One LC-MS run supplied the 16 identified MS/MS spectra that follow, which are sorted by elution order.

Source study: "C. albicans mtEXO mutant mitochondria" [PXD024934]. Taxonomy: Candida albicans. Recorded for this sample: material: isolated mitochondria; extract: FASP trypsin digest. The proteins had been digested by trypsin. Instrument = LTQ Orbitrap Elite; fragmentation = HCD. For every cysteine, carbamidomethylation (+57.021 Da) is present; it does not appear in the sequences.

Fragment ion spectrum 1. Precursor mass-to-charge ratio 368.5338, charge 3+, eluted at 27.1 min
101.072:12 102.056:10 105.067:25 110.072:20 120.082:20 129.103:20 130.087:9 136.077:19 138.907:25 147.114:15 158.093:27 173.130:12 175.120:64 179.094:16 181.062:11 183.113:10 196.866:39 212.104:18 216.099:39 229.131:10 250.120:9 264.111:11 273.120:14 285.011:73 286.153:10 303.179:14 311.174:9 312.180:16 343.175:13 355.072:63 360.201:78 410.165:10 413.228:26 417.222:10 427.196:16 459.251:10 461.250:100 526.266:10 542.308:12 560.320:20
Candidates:
1. SQGATVVTGGAR (prob. 0.99)
Mods: none
Molecular formula: C44H78N16O17
Explained intensity: 46%
Backbone bonds with an ion: 7 of 11
From protein: Aldehyde dehydrogenase (NAD(P)(+)) (ALD5, A0A1D8PGT5)
Position in protein: 362-373
Order taken from the database: S1-Q2, A4-V6, G10-A11
Labelled peaks: 461.250 [y5], 360.201 [y4], 175.120 [y1], 216.099 [b2], 158.093 [y1-NH3], 560.320 [y6], 427.196 [b5-H2O], 273.120 [b3], 303.179 [y3], 343.175 [y4-NH3], 542.308 [y6-H2O], 101.072 [Q immonium], 286.153 [y3-NH3], 526.266 [b6-H2O], 229.131 [y2-NH3]

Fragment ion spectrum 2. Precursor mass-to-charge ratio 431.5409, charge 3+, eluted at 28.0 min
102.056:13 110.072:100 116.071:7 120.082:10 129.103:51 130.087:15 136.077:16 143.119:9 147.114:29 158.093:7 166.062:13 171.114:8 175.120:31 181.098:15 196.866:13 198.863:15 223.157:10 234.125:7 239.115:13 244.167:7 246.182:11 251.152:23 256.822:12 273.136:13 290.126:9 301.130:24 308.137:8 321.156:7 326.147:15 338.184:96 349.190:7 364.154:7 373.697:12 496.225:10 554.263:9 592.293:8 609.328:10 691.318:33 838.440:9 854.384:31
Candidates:
1. ISTHYHTDYR (prob. 0.99)
Mods: none
Molecular formula: C57H81N17O18
Explained intensity: 55%
Backbone bonds with an ion: 6 of 9
From protein: ER membrane protein complex subunit 5 (CAALFM_CR02380CA, A0A1D8PS74)
Position in protein: 31-40
Order taken from the database: I1-T3, T7-D8
Labelled peaks: 110.072 [H immonium], 338.184 [y2], 691.318 [y5], 854.384 [y6], 175.120 [y1], 301.130 [HY internal], 136.077 [Y immonium], 326.147 [STH internal], 239.115 [TH internal], 273.136 [HY-CO internal], 496.225 [y7^2], 554.263 [y4], 308.137 [STH-H2O internal], 321.156 [y2-NH3], 158.093 [y1-NH3]

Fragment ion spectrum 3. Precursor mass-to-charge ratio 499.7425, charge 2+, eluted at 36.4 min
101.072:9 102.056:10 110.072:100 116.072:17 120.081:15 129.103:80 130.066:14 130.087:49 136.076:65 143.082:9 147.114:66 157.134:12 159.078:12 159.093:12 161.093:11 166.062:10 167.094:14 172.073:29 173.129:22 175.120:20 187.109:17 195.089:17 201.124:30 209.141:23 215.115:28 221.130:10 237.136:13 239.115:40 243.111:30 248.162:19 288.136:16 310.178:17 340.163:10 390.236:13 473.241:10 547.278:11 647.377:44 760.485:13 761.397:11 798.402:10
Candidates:
1. THTWYYK (prob. 0.98)
Mods: none
Molecular formula: C49H63N11O12
Explained intensity: 47%
Backbone bonds with an ion: 5 of 6
From protein: Fet31p (FET31, A0A1D8PPE2)
Position in protein: 22-28
Order taken from the database: T1-H2
Labelled peaks: 110.072 [H immonium], 129.103 [y1-H2O], 147.114 [y1], 136.076 [Y immonium], 130.087 [y1-NH3], 239.115 [b2], 310.178 [y2], 159.093 [W immonium], 340.163 [b3], 473.241 [y3]

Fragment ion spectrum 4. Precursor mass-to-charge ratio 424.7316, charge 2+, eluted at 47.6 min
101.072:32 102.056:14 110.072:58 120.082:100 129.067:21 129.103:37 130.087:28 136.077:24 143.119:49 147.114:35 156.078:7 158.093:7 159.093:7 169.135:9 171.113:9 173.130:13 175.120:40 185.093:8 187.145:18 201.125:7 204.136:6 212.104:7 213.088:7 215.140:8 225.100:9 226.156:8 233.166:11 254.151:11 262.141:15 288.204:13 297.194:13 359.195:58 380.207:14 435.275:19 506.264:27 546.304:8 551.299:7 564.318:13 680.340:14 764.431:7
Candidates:
1. AGTLFPDK (prob. 0.99)
Mods: none
Molecular formula: C39H61N9O12
Explained intensity: 52%
Backbone bonds with an ion: 5 of 7
From protein: Complex I-B15 (CAALFM_C209830CA, A0A1D8PIL9)
Position in protein: 2-9
Order taken from the database: A1-G2, T3-L4
Labelled peaks: 120.082 [F immonium], 359.195 [y3], 129.103 [y1-H2O], 147.114 [y1], 101.072 [a2], 130.087 [y1-NH3], 506.264 [y4], 129.067 [b2], 187.145 [TL-CO internal], 262.141 [y2], 380.207 [y7-H2O^2], 185.093 [PD-CO internal], 215.140 [TL internal], 213.088 [PD internal], 212.104 [b3-H2O]

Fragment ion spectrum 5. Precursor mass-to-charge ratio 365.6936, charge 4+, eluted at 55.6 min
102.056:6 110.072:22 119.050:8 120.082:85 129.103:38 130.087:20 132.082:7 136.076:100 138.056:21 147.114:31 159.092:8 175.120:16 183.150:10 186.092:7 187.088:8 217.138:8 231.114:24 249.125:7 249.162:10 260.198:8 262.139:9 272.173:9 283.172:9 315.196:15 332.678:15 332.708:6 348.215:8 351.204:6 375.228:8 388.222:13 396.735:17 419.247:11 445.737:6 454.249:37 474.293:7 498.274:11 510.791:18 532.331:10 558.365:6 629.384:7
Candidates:
1. EFYLDQVHRPR (prob. 0.99)
Mods: none
Molecular formula: C66H98N20O18
Explained intensity: 52%
Backbone bonds with an ion: 7 of 10
From protein: Ceramide very long chain fatty acid hydroxylase (SCS7, Q5A668)
Position in protein: 164-174
Order taken from the database: E1-Y3, H8-R9
Labelled peaks: 136.076 [Y immonium], 120.082 [F immonium], 454.249 [y7^2], 110.072 [H immonium], 510.791 [y8^2], 396.735 [y6^2], 175.120 [y1], 388.222 [y6-NH3^2], 272.173 [y2], 283.172 [y4^2], 249.125 [a2], 332.708 [y5^2], 445.737 [y7-NH3^2], 102.056 [a1]

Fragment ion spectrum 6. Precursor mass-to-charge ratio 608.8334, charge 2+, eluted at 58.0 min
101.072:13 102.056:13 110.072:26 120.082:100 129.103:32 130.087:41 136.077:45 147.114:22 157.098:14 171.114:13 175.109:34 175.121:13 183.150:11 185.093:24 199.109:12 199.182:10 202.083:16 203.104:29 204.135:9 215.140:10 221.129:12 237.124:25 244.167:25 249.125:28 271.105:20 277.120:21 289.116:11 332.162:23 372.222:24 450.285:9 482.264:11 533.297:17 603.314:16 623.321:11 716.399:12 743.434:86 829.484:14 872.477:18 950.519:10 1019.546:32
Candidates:
1. SNSVLIGDAGVGK (prob. 0.99)
Mods: none
Molecular formula: C51H89N15O19
Explained intensity: 21%
Backbone bonds with an ion: 7 of 12
From protein: Chaperone ATPase (HSP104, A0A1D8PTP9)
Position in protein: 204-216
Order taken from the database: S1-N2, G7-V11
Labelled peaks: 130.087 [y1-NH3], 129.103 [y1-H2O], 147.114 [y1], 271.105 [b3-H2O], 603.314 [y7], 202.083 [b2], 829.484 [y9], 716.399 [y8], 289.116 [b3], 204.135 [y2]

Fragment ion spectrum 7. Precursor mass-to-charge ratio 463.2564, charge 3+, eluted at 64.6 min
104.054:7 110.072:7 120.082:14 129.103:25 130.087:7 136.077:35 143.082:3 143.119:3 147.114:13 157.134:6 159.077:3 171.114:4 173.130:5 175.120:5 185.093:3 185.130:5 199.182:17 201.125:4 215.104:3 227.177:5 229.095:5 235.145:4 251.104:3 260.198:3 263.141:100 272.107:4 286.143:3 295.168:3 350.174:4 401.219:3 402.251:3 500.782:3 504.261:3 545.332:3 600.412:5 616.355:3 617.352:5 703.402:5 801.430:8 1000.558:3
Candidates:
1. IIASMAPSIYGHK (prob. 0.90)
Mods: none
Molecular formula: C63H102N16O17S
Explained intensity: 38%
Backbone bonds with an ion: 4 of 12
From protein: DNA replication licensing factor MCM2 (MCM2, Q5A034)
Position in protein: 527-539
Order taken from the database: A3-A6, P7-I9, Y10-H12
Labelled peaks: 136.077 [Y immonium], 129.103 [y1-H2O], 199.182 [a2], 147.114 [y1], 801.430 [y7], 104.054 [M immonium], 130.087 [y1-NH3], 110.072 [H immonium], 227.177 [b2], 401.219 [y7^2], 504.261 [y4]

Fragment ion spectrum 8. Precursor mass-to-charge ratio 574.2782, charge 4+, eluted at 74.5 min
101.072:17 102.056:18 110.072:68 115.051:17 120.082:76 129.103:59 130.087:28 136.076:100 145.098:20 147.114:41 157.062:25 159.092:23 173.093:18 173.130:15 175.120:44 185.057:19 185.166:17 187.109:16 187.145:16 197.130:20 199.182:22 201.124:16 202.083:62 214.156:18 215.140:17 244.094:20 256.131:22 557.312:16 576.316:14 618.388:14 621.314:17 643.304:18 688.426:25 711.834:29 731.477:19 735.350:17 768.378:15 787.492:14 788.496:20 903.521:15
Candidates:
1. SNVDETILHAVNEHDEMGKR (prob. 0.90)
Mods: none
Molecular formula: C94H152N30O35S
Explained intensity: 27%
Backbone bonds with an ion: 6 of 19
From protein: PIN domain-containing protein (CAALFM_C401020CA, A0A1D8PL84)
Position in protein: 1105-1124
Order taken from the database: S1-N2, V3-I7, A10-H14, D15-K19
Labelled peaks: 110.072 [H immonium], 202.083 [b2], 175.120 [y1], 711.834 [y12^2], 185.057 [b2-NH3], 643.304 [y11^2], 102.056 [E immonium], 735.350 [y6], 768.378 [y13^2]

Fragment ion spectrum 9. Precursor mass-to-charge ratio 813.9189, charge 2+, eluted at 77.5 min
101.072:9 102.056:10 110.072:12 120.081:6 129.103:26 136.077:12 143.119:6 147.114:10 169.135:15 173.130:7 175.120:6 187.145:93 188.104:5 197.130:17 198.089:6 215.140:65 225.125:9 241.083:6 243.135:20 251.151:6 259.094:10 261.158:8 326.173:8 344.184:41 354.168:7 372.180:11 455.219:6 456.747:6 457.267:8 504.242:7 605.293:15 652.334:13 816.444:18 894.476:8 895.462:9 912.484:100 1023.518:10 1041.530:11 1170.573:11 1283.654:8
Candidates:
1. TIELEEPPLTQDNK (prob. 0.99)
Mods: none
Molecular formula: C70H115N17O27
Explained intensity: 84%
Backbone bonds with an ion: 9 of 13
From protein: Mitochondrial thiamine pyrophosphate carrier 1 (YMC1, Q59WC2)
Position in protein: 2-15
Order taken from the database: T1-I2, P7-L9, Q11-D12
Labelled peaks: 912.484 [y8], 187.145 [a2], 215.140 [b2], 344.184 [b3], 129.103 [y1-H2O], 243.135 [IE internal], 197.130 [b2-H2O], 605.293 [y5], 652.334 [PPLTQD internal], 372.180 [ELE internal], 1170.573 [y10], 1041.530 [y9], 102.056 [E immonium], 259.094 [EE internal], 1023.518 [y9-H2O], 147.114 [y1], 225.125 [IE-H2O internal], 895.462 [y8-NH3], 101.072 [Q immonium], 326.173 [b3-H2O], 1283.654 [y11], 457.267 [b4], 261.158 [y2], 894.476 [y8-H2O], 354.168 [ELE-H2O internal], 504.242 [y4], 456.747 [y8^2], 241.083 [EE-H2O internal]

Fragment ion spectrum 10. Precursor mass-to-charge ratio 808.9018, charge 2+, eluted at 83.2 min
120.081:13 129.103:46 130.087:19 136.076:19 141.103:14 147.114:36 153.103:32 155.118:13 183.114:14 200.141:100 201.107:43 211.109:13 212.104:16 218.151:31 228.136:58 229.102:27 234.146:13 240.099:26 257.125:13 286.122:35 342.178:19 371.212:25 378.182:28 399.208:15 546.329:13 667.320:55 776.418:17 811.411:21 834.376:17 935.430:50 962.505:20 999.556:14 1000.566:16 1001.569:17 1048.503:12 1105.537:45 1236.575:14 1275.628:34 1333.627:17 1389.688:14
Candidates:
1. NINPSEWTETNIAK (prob. 0.99)
Mods: none
Molecular formula: C70H109N19O25
Explained intensity: 40%
Backbone bonds with an ion: 7 of 13
From protein: leucine--tRNA ligase (NAM2, A0A1D8PQ56)
Position in protein: 55-68
Order taken from the database: N1-I2, P4-E6, T8-E9, T10-I12
Labelled peaks: 200.141 [a2], 228.136 [b2], 129.103 [y1-H2O], 147.114 [y1], 1275.628 [y11], 218.151 [y2], 962.505 [y8], 130.087 [y1-NH3], 342.178 [b3], 776.418 [y7], 1389.688 [y12], 546.329 [y5], 211.109 [b2-NH3]

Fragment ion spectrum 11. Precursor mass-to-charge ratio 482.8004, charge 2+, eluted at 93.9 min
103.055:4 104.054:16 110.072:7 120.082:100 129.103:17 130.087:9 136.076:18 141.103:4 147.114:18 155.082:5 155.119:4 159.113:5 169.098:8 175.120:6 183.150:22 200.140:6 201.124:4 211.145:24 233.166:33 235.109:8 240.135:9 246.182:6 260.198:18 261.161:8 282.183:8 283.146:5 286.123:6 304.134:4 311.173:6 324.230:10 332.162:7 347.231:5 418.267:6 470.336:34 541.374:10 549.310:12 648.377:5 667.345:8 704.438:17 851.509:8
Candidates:
1. IFYAPILK (prob. 0.99)
Mods: none
Molecular formula: C50H77N9O10
Explained intensity: 64%
Backbone bonds with an ion: 6 of 7
From protein: Tubulin tyrosine ligase (CAALFM_C401730CA, A0A1D8PLC3)
Position in protein: 223-230
Order taken from the database: P5-I6
Labelled peaks: 120.082 [F immonium], 470.336 [y4], 233.166 [a2], 136.076 [Y immonium], 147.114 [y1], 260.198 [y2], 129.103 [y1-H2O], 704.438 [y6], 324.230 [PIL internal], 541.374 [y5], 130.087 [y1-NH3], 851.509 [y7], 261.161 [b2], 235.109 [YA internal], 169.098 [AP internal], 332.162 [YAP internal], 141.103 [AP-CO internal]
Probable second peptide in the scan: LPAAAAGDMVMATVK [z=3] - 211.145 [b2], 246.182 [y2], 282.183 [b3], 347.231 [y3], 418.267 [y4], 549.310 [y5], 648.377 [y6], 667.345 [b8]

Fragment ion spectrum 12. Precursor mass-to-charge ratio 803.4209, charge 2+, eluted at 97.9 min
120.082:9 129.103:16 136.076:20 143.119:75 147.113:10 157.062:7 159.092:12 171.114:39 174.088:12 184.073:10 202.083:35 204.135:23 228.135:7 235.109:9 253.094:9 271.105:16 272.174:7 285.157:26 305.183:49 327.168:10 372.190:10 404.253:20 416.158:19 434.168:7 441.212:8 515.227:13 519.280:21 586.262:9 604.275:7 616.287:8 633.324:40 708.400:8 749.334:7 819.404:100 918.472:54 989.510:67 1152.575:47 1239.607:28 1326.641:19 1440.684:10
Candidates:
1. FSIDANHLHIWPR (prob. 0.90)
Mods: none
Molecular formula: C75H108N22O18
Explained intensity: 6%
Backbone bonds with an ion: 3 of 12
From protein: Kynurenine 3-monooxygenase (BNA4, Q5A7M3)
Position in protein: 213-225
Order taken from the database: F1-S2, I3-L8, H9-W11, P12-R13
Labelled peaks: 159.092 [W immonium], 120.082 [F immonium], 235.109 [b2], 441.212 [b8-NH3^2], 708.400 [y5], 272.174 [y2]

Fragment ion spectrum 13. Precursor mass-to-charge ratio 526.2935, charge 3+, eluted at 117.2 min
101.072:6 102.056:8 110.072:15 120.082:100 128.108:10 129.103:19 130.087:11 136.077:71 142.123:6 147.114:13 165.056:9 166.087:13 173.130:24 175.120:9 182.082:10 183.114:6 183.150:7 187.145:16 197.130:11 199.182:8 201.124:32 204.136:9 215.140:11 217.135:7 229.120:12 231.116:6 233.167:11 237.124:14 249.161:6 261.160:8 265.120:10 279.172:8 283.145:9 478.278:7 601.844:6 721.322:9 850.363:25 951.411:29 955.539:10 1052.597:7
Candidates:
1. ITYFPPFSLHGIGK (prob. 0.90)
Mods: none
Molecular formula: C78H113N17O18
Explained intensity: 63%
Backbone bonds with an ion: 5 of 13
From protein: Enoyl reductase (ER) domain-containing protein (CAALFM_C205570CA, Q59T48)
Position in protein: 61-74
Order taken from the database: I1-T2, Y3-F4, P6-I12
Labelled peaks: 120.082 [F immonium], 136.077 [Y immonium], 201.124 [SL internal], 173.130 [SL-CO internal], 129.103 [y1-H2O], 187.145 [a2], 110.072 [H immonium], 237.124 [TY-CO internal], 147.114 [y1], 130.087 [y1-NH3], 215.140 [b2], 197.130 [b2-H2O], 955.539 [y9], 265.120 [TY internal], 204.136 [y2], 1052.597 [y10], 478.278 [y9^2], 183.114 [SL-H2O internal]

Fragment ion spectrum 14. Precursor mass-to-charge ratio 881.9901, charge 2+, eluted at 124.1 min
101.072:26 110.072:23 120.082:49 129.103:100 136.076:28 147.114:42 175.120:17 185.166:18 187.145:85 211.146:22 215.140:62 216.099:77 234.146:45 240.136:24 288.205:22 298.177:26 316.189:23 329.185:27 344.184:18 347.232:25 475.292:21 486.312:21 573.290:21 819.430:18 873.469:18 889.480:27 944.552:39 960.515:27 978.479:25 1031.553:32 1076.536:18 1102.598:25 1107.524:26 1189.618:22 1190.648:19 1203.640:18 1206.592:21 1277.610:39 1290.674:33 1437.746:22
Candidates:
1. KESLDFVGAELVQLSK (prob. 0.99)
Mods: none
Molecular formula: C79H131N19O26
Explained intensity: 40%
Backbone bonds with an ion: 8 of 15
From protein: Acyl-coenzyme A oxidase (POX1-3, Q5AJD9)
Position in protein: 540-555
Order taken from the database: K1-D5, F6-V7, G8-E10
Labelled peaks: 129.103 [y1-H2O], 120.082 [F immonium], 234.146 [y2], 147.114 [y1], 944.552 [y9], 329.185 [QLS internal], 101.072 [Q immonium], 347.232 [y3], 240.136 [b2-H2O], 1189.618 [b11], 475.292 [y4], 573.290 [b5], 1076.536 [b10], 873.469 [parent-NH3^2], 819.430 [b7]

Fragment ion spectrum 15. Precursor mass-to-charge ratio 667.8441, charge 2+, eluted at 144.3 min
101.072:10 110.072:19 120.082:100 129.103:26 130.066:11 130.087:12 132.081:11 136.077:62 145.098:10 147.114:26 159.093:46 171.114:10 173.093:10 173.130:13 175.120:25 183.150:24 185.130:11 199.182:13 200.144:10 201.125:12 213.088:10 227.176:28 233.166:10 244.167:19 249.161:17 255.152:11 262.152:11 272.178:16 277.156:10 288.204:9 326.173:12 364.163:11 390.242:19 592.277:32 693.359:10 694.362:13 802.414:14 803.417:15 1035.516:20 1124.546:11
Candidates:
1. WLNDLFEEIR (prob. 0.90)
Mods: none
Molecular formula: C62H91N15O18
Explained intensity: 30%
Backbone bonds with an ion: 4 of 9
From protein: Mmc1 C-terminal domain-containing protein (CAALFM_C200590WA, A0A1D8PG47)
Position in protein: 474-483
Order taken from the database: W1-L2, N3-L5, F6-E8
Labelled peaks: 120.082 [F immonium], 159.093 [W immonium], 175.120 [y1], 1035.516 [y8], 272.178 [a2], 693.359 [y5], 288.204 [y2]

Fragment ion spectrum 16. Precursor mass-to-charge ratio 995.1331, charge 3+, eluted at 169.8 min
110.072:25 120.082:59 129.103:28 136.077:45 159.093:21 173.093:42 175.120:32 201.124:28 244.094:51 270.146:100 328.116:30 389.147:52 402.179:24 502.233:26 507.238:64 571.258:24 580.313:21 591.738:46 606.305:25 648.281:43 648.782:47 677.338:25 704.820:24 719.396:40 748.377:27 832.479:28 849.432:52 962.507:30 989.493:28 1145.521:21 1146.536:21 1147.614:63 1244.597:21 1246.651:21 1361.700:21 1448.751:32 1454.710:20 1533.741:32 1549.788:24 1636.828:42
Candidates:
1. YHNMHAESPDLIMSLVNDFVVTCYK (prob. 0.90)
Mods: only the fixed ones
Molecular formula: C132H199N33O40S3
Explained intensity: 32%
Backbone bonds with an ion: 6 of 24
From protein: AB hydrolase-1 domain-containing protein (CAALFM_C208390WA, Q59K70)
Position in protein: 332-356
Order taken from the database: Y1-D10, M13-L15, N17-V21, T22-K25
Labelled peaks: 507.238 [y8-H2O^2], 120.082 [F immonium], 648.782 [b11^2 M+1], 591.738 [b10^2], 136.077 [Y immonium], 648.281 [b11^2], 129.103 [y1-H2O], 110.072 [H immonium], 571.258 [y4], 704.820 [b12^2], 1145.521 [y9], 1244.597 [y10]